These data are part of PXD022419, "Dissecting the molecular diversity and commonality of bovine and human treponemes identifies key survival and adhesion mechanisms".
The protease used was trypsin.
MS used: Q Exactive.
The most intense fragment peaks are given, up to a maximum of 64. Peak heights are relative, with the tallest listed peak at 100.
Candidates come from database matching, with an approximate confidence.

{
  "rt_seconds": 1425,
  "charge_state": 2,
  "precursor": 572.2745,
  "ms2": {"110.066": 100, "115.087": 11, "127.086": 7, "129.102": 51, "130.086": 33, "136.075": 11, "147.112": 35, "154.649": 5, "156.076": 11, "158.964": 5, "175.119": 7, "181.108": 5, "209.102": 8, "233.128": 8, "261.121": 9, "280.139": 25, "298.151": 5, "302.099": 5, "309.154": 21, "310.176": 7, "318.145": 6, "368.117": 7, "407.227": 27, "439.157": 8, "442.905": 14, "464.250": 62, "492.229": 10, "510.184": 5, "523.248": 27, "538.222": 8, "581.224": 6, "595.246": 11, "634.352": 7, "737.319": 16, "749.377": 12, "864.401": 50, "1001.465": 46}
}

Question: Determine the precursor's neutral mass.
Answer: 1142.534 Da, calculated as (m/z − 1.00728) × 2.

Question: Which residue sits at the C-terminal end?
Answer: K = lysine.

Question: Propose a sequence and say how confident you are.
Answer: {"AAHN[Deamidated]DAVGPYK": "99%"}

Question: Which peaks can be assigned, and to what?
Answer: y(1) +K (147.112), y(2) +Y (310.176), y(3) +P (407.227), y(4) +G (464.250), y(6) +AV (634.352), y(7) +D (749.377), y(8) +N[Deamidated] (864.401), y(9) +H (1001.465), b(3) +AAH (280.139), b(6) +N[Deamidated]DA (581.224), b(8) +VG (737.319), y(1)-H2O (129.102), y(1)-NH3 (130.086), y(9)-H2O 2+ (492.229), a(2) (115.087), AH-CO internal (181.108), AH internal (209.102), PY-CO internal (233.128), PY internal (261.121), N[Deamidated]DA internal (302.099), GPY internal (318.145), HN[Deamidated]D internal (368.117), AHN[Deamidated]D internal (439.157), immonium Y (136.075)

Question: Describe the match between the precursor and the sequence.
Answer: That is an error of -1.0 ppm, since the calculated m/z is 572.2751.

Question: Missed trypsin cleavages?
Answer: Missed cleavages: none.

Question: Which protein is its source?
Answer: Glutamate dehydrogenase (HMPREF9195_02299, A0AA87NKC4, Treponema medium), residues 61 to 71.